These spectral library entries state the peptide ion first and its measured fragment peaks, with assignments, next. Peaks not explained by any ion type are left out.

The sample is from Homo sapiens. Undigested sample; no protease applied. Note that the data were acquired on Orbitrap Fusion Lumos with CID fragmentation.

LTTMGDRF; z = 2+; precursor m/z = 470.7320
166.09 6 y1
187.14 12 a2
215.14 26 b2
298.18 13 b3-H2O
354.66 60 y6-H2O^2
363.67 30 y6^2
429.21 12 b4-H2O
437.21 7 y3
494.23 45 y4
625.28 13 y5
726.32 100 y6
775.38 16 b7
Estimated probability: 99%

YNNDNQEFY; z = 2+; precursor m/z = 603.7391
182.08 24 y1
329.15 39 y2
440.18 9 y3-H2O
458.19 18 y3
507.18 8 b4
568.24 2 y4-H2O
621.23 17 b5
700.30 4 y5
732.26 12 b6-NH3
749.29 24 b6
861.30 18 b7-NH3
878.33 54 b7
1007.38 6 b8-H2O
1008.37 46 b8-NH3
1025.40 100 b8
Estimated probability: 99%

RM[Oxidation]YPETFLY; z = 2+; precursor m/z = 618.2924
182.08 2 y1
295.16 7 y2
442.23 1 y3
462.21 9 b7-H2O^2
467.21 3 b3
471.21 13 b7^2
518.75 14 b8-H2O^2
527.75 100 b8^2
543.28 2 y4
693.30 3 b5
769.38 3 y6
794.35 4 b6
941.42 30 b7
1054.50 15 b8
Estimated probability: 99%